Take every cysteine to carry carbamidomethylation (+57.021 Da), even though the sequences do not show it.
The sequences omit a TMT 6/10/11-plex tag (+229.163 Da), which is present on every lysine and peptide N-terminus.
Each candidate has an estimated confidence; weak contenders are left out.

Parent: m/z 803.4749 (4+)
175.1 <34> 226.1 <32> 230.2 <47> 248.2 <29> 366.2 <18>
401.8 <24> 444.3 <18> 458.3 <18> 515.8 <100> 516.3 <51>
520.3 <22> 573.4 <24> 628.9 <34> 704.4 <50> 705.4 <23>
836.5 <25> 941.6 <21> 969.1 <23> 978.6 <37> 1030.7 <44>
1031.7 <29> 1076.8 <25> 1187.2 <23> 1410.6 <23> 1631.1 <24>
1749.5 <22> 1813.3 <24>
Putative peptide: KGSALDPEPQVKLEDVLPLAFTR
ID confidence: 90%
Not ruled out: nothing close
Elemental formula: C138[13C]12H247N32[15N]3O41 | Monoisotopic mass: 3209.8632 Da | Matched intensity: 53% | From protein: Heterochromatin protein 1-binding protein 3 (Hp1bp3, Q3TEA8) | Location: 247-269 | Taxon: Mus musculus | Neutral mass: 3209.870 Da
Matched peaks:
175.1 <34>(y1) 226.1 <32>(?) 230.2 <47>(?) 248.2 <29>(?) 366.2 <18>(b3++)
401.8 <24>(b4++) 444.3 <18>(?) 458.3 <18>(b5++) 515.8 <100>(b6++) 516.3 <51>(?)
520.3 <22>(?) 573.4 <24>(?) 628.9 <34>(b8++) 704.4 <50>(y6) 705.4 <23>(y6 13C)
836.5 <25>(b17+++) 941.6 <21>(?) 969.1 <23>(y15-H2O++) 978.6 <37>(?) 1030.7 <44>(b6)
1031.7 <29>(y9) 1076.8 <25>(?) 1187.2 <23>(?) 1410.6 <23>(?) 1631.1 <24>(y12)
1749.5 <22>(?) 1813.3 <24>(?)

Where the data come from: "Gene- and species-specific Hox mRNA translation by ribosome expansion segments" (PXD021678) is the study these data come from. Species: Mus musculus. The study asks how a stem-loop in the 5' UTR of mouse Hoxa9 mRNA recruits ribosomes through rRNA expansion segment ES9S. RNA-protein complexes were pulled down with 4xS1m-aptamer fusion RNAs (Hoxa9 elements P3 and P4 in C3H/10T1/2 cell lysate; Hoxa9 IRES180 and an unrelated viral IRES in E11.5 embryo lysate) against an aptamer-only control, and quantified by TMT 6plex. The protein sample was treated with trypsin for digestion. The fragmentation method was HCD, and the measurements were made on LTQ Orbitrap Elite. Fragment tolerance: 0.5 m/z.